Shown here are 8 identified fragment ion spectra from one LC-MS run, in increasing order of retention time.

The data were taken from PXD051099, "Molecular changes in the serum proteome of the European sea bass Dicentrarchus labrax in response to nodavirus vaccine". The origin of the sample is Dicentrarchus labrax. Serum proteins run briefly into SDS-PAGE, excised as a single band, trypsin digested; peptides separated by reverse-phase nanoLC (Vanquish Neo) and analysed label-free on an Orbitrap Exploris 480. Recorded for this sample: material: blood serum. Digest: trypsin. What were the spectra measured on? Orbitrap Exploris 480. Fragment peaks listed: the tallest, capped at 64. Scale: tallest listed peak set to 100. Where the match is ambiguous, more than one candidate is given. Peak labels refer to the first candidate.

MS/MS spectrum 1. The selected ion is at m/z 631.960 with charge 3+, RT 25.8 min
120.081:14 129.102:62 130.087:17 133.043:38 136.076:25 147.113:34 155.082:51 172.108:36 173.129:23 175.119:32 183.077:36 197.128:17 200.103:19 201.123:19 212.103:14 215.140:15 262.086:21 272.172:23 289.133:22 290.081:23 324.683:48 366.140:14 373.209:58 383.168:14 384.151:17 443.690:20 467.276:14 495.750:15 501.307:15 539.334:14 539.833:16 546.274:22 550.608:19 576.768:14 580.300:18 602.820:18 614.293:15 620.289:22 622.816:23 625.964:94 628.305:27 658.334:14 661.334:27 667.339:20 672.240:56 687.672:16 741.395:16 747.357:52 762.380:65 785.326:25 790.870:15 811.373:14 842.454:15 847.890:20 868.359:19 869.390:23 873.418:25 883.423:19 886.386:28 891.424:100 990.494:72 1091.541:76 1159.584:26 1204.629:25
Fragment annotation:
* 129.102 = y1-H2O
* 130.087 = y1-NH3
* 133.043 = C(cam) immonium
* 147.113 = y1
* 172.108 = a2
* 173.129 = internal TV-CO
* 183.077 = b2-NH3
* 197.128 = internal LT-H2O
* 200.103 = b2
* 201.123 = internal TV
* 215.140 = internal LT
* 262.086 = internal TC(cam)
* 289.133 = internal C(cam)K
* 290.081 = internal C(cam)E
* 373.209 = y3
* 383.168 = b5-H2O
* 384.151 = b5-NH3
* 495.750 = y8 2+
* 501.307 = y4
* 546.274 = y9 2+
* 602.820 = y10 2+
* 625.964 = prec-H2O 3+
* 658.334 = y11-H2O 2+
* 661.334 = y5
* 667.339 = y11 2+
* 672.240 = b7-H2O
* 747.357 = y12 2+
* 762.380 = y6
* 785.326 = b8-H2O
* 790.870 = y13 2+
* 847.890 = y15 2+
* 873.418 = y7-H2O
* 891.424 = y7
* 990.494 = y8
* 1091.541 = y9
* 1204.629 = y10
ID: QAGGSC(cam)ELTVETC(cam)KPEK (confident, 99%)
Mods: carbamidomethylation on C6 and carbamidomethylation on C13
Formula: C76H128N22O30S2
Theoretical neutral mass: 1892.8608 Da
Order not fixed by the main ion series: Q1-A2, P15-E16

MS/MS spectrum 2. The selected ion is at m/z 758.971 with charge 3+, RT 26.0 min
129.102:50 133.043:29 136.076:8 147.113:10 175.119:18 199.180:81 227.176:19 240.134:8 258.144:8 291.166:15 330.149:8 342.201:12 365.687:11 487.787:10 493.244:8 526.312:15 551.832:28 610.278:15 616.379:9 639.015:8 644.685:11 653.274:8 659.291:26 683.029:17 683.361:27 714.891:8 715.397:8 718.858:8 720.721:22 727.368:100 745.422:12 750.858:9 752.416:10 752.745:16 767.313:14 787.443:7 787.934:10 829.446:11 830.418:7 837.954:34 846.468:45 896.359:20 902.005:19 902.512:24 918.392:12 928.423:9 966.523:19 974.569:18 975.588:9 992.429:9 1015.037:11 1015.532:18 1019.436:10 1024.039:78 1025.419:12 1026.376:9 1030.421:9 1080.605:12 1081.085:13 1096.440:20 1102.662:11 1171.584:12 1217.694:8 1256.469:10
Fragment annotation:
* 129.102 = y1-H2O
* 133.043 = C(cam) immonium
* 147.113 = y1
* 258.144 = y2-NH3
* 330.149 = b5 2+
* 493.244 = y4
* 653.274 = y5
* 659.291 = b5
* 767.313 = y6
* 896.359 = y7
* 918.392 = b7
* 1019.436 = b8
* 1096.440 = y9
* 1256.469 = y10
ID: LC(cam)RNDVC(cam)TC(cam)AEENC(cam)SMQK (fairly confident, 90%)
Mods: carbamidomethylation on C2, carbamidomethylation on C7, carbamidomethylation on C9 and carbamidomethylation on C14
Formula: C85H143N29O34S5
Theoretical neutral mass: 2273.8956 Da
Order not fixed by the main ion series: L1-D5, V6-C7, A10-E11, S15-Q17

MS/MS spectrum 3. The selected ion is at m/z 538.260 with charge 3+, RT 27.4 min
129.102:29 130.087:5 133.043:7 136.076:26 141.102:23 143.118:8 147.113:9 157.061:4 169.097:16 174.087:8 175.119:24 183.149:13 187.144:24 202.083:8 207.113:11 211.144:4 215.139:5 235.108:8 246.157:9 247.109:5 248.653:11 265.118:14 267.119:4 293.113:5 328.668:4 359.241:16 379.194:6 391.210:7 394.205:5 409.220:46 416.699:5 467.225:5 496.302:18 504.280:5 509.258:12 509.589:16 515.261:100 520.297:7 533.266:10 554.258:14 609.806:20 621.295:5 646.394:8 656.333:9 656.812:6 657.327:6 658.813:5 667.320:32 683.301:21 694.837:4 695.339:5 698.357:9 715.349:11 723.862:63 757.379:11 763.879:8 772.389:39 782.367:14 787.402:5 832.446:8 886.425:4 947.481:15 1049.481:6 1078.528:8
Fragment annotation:
* 129.102 = y1-H2O
* 130.087 = y1-NH3
* 136.076 = Y immonium
* 147.113 = y1
* 174.087 = a2
* 202.083 = b2
* 621.295 = y11 2+
* 646.394 = y6
* 656.812 = y12 2+
* 832.446 = y8
* 947.481 = y9
* 1078.528 = y10
ID: NSVAYMDGESGNLKK (fairly confident, 90%)
Mods: none
Formula: C67H109N19O25S
Theoretical neutral mass: 1611.7563 Da
Order not fixed by the main ion series: N1-S2, G8-E9, S10-K14

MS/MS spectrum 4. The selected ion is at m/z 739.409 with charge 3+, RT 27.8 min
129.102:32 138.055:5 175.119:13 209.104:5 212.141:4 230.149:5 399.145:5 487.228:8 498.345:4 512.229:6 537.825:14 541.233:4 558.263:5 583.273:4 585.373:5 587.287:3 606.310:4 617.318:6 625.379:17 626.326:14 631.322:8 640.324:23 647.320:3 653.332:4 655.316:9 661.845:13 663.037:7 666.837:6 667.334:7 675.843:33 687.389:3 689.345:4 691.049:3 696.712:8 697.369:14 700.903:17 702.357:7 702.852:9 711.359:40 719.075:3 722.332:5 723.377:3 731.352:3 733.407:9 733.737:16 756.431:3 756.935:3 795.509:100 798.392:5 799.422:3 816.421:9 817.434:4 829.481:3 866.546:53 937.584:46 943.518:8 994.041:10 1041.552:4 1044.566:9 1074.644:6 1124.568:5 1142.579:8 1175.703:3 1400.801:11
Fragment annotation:
* 175.119 = y1
* 209.104 = internal HA
* 212.141 = b2-H2O
* 230.149 = b2
* 498.345 = y4
* 537.825 = y10 2+
* 585.373 = y5
* 631.322 = b13-H2O 2+
* 640.324 = b13 2+
* 666.837 = b14-H2O 2+
* 667.334 = b14-NH3 2+
* 675.843 = b14 2+
* 696.712 = y21 3+
* 700.903 = y14 2+
* 702.357 = b15-H2O 2+
* 702.852 = b15-NH3 2+
* 711.359 = b15 2+
* 733.407 = prec-H2O 3+
* 733.737 = prec-NH3 3+
* 795.509 = y7
* 816.421 = b8
* 829.481 = y16 2+
* 866.546 = y8
* 937.584 = y9
* 943.518 = y19 2+
* 994.041 = y20 2+
* 1044.566 = y21 2+
* 1074.644 = y10
* 1124.568 = b12-H2O
* 1142.579 = b12
* 1400.801 = y14
ID: KTTGGNKEPGATHAAPLSPILR (confident, 99%)
Mods: none
Formula: C96H162N30O30
Theoretical neutral mass: 2215.2073 Da
Order not fixed by the main ion series: G4-N6, K7-E8, P9-T12, P16-L17, P19-L21

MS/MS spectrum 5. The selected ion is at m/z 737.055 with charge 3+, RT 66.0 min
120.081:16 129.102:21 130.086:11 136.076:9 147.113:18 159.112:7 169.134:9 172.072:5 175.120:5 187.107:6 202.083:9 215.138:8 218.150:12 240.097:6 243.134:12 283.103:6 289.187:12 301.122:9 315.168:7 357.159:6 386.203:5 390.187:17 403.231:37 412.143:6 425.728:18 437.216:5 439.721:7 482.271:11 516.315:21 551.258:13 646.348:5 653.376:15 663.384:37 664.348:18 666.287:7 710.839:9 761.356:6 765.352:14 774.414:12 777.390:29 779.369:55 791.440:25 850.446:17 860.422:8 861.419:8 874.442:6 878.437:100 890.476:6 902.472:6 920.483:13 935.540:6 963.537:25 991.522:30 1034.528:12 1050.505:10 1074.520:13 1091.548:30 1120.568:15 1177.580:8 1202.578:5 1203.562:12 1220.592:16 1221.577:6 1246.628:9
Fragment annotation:
* 120.081 = F immonium
* 159.112 = a2
* 175.120 = y1
* 187.107 = b2
* 425.728 = b8 2+
* 482.271 = b9 2+
* 777.390 = y7
* 850.446 = b8
* 890.476 = y8
* 935.540 = a9
* 963.537 = b9
* 1050.505 = y9
* 1246.628 = y11
ID: SVALDRHAIPVC(cam)LPTADFAR (fairly confident, 90%)
Mods: carbamidomethylation on C12
Formula: C97H157N29O28S
Theoretical neutral mass: 2208.1474 Da
Order not fixed by the main ion series: S1-V2, A3-A8, P10-V11, P14-A19
Another precursor seems to contribute: LGEHNIDVLEGNEQFINAAK, charge 3, m/z 737.70; its peaks: y1 147.113, y2 218.150, y3 289.187, y4 403.231, b4 437.216, y5 516.315, b5 551.258, y6 663.384, b7 779.369, y7 791.440, b8 878.437, y8 920.483, b9 991.522, y9 1034.528, y10 1091.548, b10 1120.568, b11 1177.580, y11 1220.592

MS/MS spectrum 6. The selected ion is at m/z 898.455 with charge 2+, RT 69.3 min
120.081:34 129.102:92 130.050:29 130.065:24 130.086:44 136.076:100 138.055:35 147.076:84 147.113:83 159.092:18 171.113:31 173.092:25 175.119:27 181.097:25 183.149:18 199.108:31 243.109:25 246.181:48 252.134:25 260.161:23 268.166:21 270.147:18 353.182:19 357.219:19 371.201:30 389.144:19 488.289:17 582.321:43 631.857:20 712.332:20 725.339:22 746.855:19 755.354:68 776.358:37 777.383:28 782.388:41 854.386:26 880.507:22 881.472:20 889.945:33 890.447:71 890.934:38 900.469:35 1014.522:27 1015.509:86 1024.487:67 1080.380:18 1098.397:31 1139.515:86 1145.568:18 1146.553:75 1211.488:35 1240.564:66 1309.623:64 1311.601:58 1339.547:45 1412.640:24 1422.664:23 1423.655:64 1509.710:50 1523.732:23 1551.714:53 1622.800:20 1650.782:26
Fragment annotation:
* 129.102 = y1-H2O
* 130.086 = y1-NH3
* 136.076 = Y immonium
* 147.113 = y1
* 173.092 = b2
* 246.181 = y2
* 268.166 = b3-H2O
* 782.388 = y6
* 889.945 = prec-NH3 2+
* 1014.522 = b9
* 1145.568 = b10
* 1422.664 = b12
ID: ATLSQRLEDMYNQVK (confident, 99%)
Mods: none
Formula: C76H126N22O26S
Theoretical neutral mass: 1794.8934 Da
Order not fixed by the main ion series: A1-T2, L3-D9, Y11-N12

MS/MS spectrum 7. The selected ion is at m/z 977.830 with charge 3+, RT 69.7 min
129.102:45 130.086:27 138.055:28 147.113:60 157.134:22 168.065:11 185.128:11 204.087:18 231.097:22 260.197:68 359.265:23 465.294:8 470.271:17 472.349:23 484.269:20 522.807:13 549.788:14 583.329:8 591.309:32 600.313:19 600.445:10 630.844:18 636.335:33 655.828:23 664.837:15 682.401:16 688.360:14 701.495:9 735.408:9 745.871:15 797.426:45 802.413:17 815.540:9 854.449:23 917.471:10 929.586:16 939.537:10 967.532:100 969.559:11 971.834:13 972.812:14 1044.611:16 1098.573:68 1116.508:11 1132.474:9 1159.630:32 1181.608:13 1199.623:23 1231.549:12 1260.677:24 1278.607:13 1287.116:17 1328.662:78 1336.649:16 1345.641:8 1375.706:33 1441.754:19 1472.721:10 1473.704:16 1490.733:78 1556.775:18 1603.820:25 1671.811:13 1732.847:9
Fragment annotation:
* 129.102 = y1-H2O
* 130.086 = y1-NH3
* 147.113 = y1
* 157.134 = a2
* 185.128 = b2
* 231.097 = internal TE
* 260.197 = y2
* 359.265 = y3
* 465.294 = y8 2+
* 472.349 = y4
* 484.269 = b9 2+
* 522.807 = y9 2+
* 549.788 = b10 2+
* 583.329 = b5
* 591.309 = b11-H2O 2+
* 600.313 = b11 2+
* 600.445 = y5
* 630.844 = y11 2+
* 655.828 = b12-H2O 2+
* 664.837 = b12 2+
* 682.401 = b6
* 688.360 = y12 2+
* 701.495 = y6
* 745.871 = y13 2+
* 797.426 = b7
* 802.413 = y14 2+
* 815.540 = y7
* 854.449 = b8
* 929.586 = y8
* 939.537 = a9
* 967.532 = b9
* 971.834 = prec-H2O 3+
* 1044.611 = y9
* 1098.573 = b10
* 1159.630 = y10
* 1181.608 = b11-H2O
* 1199.623 = b11
* 1260.677 = y11
* 1278.607 = b23-NH3 2+
* 1287.116 = b23 2+
* 1328.662 = b12
* 1336.649 = b24 2+
* 1375.706 = y12
* 1441.754 = b13
* 1472.721 = y13-H2O
* 1473.704 = y13-NH3
* 1490.733 = y13
* 1556.775 = b14
* 1603.820 = y14
* 1671.811 = b15
* 1732.847 = y15
ID: ALQNRVDGLMTEIDDTDDNNTKLVLK (confident, 99%)
Mods: none
Formula: C122H207N35O46S
Theoretical neutral mass: 2930.4655 Da
Order not fixed by the main ion series: A1-L2, Q3-R5

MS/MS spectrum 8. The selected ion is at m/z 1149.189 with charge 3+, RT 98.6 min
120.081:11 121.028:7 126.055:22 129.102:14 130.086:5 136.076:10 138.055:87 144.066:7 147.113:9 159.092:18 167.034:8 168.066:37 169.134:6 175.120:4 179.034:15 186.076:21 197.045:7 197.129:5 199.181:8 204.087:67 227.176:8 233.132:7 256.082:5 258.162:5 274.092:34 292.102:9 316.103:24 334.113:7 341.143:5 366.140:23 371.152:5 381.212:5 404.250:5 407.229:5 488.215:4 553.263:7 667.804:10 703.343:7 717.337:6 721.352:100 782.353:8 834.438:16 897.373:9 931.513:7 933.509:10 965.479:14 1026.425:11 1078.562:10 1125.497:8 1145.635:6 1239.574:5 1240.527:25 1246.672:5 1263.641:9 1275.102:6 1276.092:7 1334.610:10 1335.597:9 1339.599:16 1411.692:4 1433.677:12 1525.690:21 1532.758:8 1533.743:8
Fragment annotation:
* 129.102 = y1-H2O
* 130.086 = y1-NH3
* 136.076 = Y immonium
* 147.113 = y1
* 159.092 = W immonium
* 199.181 = a2
* 227.176 = b2
* 404.250 = y4
* 488.215 = internal DSVW
* 667.804 = b11 2+
* 717.337 = b12 2+
* 782.353 = y7
* 897.373 = y8
* 1026.425 = y9
* 1125.497 = y10
* 1240.527 = y11
* 1275.102 = b22 2+
* 1334.610 = b11
* 1339.599 = y12
* 1433.677 = b12
* 1525.690 = y13
* 1532.758 = b13
ID: ILAYYHTNDNEVVSDSVWVDVEDSC(cam)MGSLK (fairly confident, 90%)
Mods: carbamidomethylation on C25
Formula: C149H225N37O53S2
Theoretical neutral mass: 3444.5490 Da
Order not fixed by the main ion series: A3-E11, S14-V17, S24-M26, G27-L29